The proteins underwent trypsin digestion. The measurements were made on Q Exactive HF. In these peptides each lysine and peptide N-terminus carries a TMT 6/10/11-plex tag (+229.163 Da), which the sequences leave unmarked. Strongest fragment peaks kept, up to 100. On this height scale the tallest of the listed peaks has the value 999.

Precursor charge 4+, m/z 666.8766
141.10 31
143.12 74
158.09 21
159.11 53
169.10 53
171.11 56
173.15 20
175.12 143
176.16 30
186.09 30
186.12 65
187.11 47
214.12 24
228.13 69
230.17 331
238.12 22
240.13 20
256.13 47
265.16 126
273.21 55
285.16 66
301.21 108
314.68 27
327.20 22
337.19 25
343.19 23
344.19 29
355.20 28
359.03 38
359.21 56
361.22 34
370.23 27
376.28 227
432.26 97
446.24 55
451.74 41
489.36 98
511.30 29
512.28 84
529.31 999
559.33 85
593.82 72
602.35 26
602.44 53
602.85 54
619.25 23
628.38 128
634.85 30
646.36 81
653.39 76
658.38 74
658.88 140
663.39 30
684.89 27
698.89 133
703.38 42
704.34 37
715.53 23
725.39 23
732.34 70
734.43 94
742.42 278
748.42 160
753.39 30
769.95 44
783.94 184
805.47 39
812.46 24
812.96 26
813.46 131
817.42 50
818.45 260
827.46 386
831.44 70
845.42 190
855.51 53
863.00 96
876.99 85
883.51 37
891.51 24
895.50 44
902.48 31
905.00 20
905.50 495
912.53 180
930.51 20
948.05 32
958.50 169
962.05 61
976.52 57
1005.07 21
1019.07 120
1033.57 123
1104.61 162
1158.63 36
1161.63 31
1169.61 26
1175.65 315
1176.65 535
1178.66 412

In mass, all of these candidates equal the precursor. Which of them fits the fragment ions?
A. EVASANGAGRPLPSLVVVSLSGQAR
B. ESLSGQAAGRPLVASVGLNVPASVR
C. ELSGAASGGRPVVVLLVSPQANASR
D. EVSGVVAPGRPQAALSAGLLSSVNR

B - ESLSGQAAGRPLVASVGLNVPASVR. Matched ions (b and y): 4 for A, 25 for B, 4 for C and 4 for D.

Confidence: 99%
Fragment ions: internal-PA-28 at 141.10 | internal-VA-28 at 143.12 | y1-17 at 158.09 | internal-SV-28 at 159.11 | internal-PA at 169.10 | internal-VA at 171.11 | y1 at 175.12 | internal-GQ at 186.09 | internal-NV-28 at 186.12 | internal-SV at 187.11 | internal-NV at 214.12 | internal-LN at 228.13 | intact tag at 230.17 | internal-PAS-18 at 238.12 | internal-PAS at 256.13 | y5^2 at 265.16 | internal-GLN at 285.16 | internal-LNV at 327.20 | y3-17 at 344.19 | internal-VPAS at 355.20 | b1 at 359.21 | y3 at 361.22 | y4 at 432.26 | b2 at 446.24 | y5-18 at 511.30 | y5-17 at 512.28 | y5 at 529.31 | b3 at 559.33 | b10^2 at 593.82 | y6 at 628.38 | b4 at 646.36 | b12^2 at 698.89 | b5 at 703.38 | y7-17 at 725.39 | y7 at 742.42 | b13^2 at 748.42 | b14^2 at 783.94 | b15-18^2 at 818.45 | b15^2 at 827.46 | b6 at 831.44 | y8 at 855.51 | b16^2 at 876.99 | y9-17 at 895.50 | b7 at 902.48 | b17^2 at 905.50 | y9 at 912.53 | b18^2 at 962.05 | b19^2 at 1019.07 | b10-17 at 1169.61